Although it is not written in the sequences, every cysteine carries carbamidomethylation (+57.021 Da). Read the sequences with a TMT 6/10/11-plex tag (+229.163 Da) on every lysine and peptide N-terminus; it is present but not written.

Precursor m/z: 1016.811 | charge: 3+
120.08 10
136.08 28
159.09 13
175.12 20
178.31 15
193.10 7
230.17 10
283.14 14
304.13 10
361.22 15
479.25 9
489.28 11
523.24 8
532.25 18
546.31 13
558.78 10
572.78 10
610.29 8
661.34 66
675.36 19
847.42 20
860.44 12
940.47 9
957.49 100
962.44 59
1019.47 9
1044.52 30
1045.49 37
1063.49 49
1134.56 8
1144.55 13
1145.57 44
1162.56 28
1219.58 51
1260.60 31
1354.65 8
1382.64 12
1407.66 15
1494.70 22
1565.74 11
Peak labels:
m/z 175.12: y(1) +R
m/z 361.22: y(3) +SV
m/z 489.28: y(4) +Q
m/z 675.36: y(5) +W
m/z 860.44: y(7) +GQ
m/z 957.49: y(8) +P
m/z 479.25: y(8)^2+
m/z 1044.52: y(9) +S
m/z 1145.57: y(10) +T
m/z 1260.60: y(11) +D
m/z 1407.66: y(12) +F
m/z 1494.70: y(13) +S
m/z 1565.74: y(14) +A
m/z 546.31: b(3) +TSQ
m/z 661.34: b(4) +D
m/z 847.42: b(5) +W
m/z 962.44: b(6) +D
m/z 1063.49: b(7) +T
m/z 1162.56: b(8) +V
m/z 1219.58: b(9) +G
m/z 1382.64: b(10) +Y
m/z 940.47: y(8)-NH3
m/z 1045.49: b(7)-H2O
m/z 1144.55: b(8)-H2O
m/z 1134.56: a(8)
m/z 1354.65: a(10)
m/z 283.14: int(PGQ)
m/z 120.08: immonium F
m/z 136.08: immonium Y
m/z 159.09: immonium W
m/z 230.17: whole tag
Proposed peptides:
1. TSQDWDTVGYTASFDTSPGQWQSVR (very strong, 99%)
Theoretical neutral mass: 3047.4100 Da; Intensity explained: 89%; Measured neutral mass: 3047.411 Da

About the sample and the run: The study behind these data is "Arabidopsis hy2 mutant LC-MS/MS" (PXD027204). Sample organism: Arabidopsis thaliana. Protein digestion was performed with trypsin. Mass spectrometer Orbitrap Fusion Lumos, fragmentation HCD.